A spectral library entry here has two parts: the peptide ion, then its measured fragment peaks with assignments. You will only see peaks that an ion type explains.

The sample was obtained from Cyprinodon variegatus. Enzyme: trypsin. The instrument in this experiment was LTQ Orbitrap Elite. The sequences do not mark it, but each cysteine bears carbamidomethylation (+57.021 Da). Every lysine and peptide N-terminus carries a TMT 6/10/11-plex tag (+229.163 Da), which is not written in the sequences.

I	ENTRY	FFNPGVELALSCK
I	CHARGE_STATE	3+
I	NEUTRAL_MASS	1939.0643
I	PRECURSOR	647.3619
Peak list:
120.0807 35 [imm(F)]; 230.1700 41 [whole tag]; 376.2759 21 [y1]; 377.2374 21 [b1]; 496.3119 15 [a2]; 524.3055 12 [b2]
623.3385 56 [y3]; 638.3508 100 [b3]; 736.4203 14 [y4]; 792.4268 74 [b5]; 807.4518 12 [y5]; 1020.5244 16 [b7]
END
Assignment confidence: 0.99